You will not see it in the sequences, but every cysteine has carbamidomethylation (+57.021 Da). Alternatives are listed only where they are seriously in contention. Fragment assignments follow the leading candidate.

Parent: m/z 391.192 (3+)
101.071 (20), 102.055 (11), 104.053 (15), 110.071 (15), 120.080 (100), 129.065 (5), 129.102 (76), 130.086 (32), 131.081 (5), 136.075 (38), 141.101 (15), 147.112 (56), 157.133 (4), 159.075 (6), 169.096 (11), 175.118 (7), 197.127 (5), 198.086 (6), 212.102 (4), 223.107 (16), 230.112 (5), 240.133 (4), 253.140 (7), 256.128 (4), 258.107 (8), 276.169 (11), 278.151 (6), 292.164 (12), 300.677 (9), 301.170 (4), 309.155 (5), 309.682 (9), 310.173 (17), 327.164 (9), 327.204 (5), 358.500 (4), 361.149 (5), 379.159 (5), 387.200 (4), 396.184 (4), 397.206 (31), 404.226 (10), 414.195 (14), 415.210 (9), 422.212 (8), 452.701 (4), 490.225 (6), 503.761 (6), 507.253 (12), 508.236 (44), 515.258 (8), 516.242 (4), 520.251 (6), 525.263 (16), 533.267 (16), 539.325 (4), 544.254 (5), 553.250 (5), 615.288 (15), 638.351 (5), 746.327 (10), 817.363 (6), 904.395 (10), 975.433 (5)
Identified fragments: 102.055 (immonium E), 104.053 (immonium M), 110.071 (immonium H), 129.102 (y1-H2O), 130.086 (y1-NH3), 147.112 (y1), 197.127 (b2), 212.102 (int. ASA-H2O), 230.112 (int. ASA), 256.128 (int. PAS), 278.151 (y2), 327.164 (int. PASA), 361.149 (int. ASAM), 415.210 (y3), 452.701 (y8++), 544.254 (y4), 615.288 (y5), 746.327 (y6), 817.363 (y7), 904.395 (y8), 975.433 (y9)
Possible sequences:
  VPASAMAEHMK (prob. 0.99)
Modified residues: none
Molecular formula: C49H82N14O15S2
Calculated mass: 1170.5525 Da
Protein: Splicing factor 3A subunit 1 (LOC116294800, A0A6P8HPL6)
Position in protein: 394-404
Order not fixed by the main ion series: V1-P2
Probable co-eluting peptide: FKQELQSYK [z=3] - 276.169 (b2), 310.173 (y2), 397.206 (y3), 404.226 (b3), 525.263 (y4), 533.267 (b4), 638.351 (y5)

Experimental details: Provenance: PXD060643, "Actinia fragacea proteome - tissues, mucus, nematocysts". The sample was prepared from Actinia fragacea. Recorded for this sample: extract: SDT buffer protein extract, trypsin digest. Digestion protease: trypsin. The spectra were recorded on Q Exactive HF.